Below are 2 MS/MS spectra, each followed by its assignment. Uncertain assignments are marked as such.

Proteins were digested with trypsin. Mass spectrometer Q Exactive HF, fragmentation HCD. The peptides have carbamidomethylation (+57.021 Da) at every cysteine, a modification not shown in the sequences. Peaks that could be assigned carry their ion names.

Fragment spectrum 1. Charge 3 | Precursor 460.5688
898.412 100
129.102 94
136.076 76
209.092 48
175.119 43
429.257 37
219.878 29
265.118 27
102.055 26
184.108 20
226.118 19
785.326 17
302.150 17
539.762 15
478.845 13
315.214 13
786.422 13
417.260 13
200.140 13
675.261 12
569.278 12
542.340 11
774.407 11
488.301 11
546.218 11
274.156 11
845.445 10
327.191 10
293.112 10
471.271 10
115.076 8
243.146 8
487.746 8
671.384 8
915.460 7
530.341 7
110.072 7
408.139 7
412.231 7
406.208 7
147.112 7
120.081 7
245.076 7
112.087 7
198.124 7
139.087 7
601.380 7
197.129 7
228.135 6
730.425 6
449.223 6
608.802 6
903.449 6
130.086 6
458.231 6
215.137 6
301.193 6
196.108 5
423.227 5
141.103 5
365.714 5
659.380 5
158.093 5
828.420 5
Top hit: unknown

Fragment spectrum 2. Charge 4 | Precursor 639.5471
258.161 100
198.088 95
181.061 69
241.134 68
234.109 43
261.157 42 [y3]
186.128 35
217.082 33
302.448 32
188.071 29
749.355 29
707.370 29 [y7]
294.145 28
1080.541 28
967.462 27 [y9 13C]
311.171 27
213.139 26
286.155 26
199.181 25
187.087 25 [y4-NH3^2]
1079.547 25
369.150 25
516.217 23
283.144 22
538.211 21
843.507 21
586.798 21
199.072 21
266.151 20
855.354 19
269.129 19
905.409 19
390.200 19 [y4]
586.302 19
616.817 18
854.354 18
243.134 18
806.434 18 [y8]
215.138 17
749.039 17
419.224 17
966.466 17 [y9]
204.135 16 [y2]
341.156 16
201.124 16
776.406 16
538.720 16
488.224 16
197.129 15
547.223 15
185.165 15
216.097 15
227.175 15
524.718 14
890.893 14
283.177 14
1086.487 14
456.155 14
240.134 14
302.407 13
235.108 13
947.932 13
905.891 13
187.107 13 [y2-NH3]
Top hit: CEASYPGKITSNMFCVGFLEGGK picked at isotope +3 - 0.70 / CEASYPGKITSN(+0.98)MFCVGFLEGGK picked at isotope +2 - 0.10
Either deamidation, or the instrument picked a heavier isotope.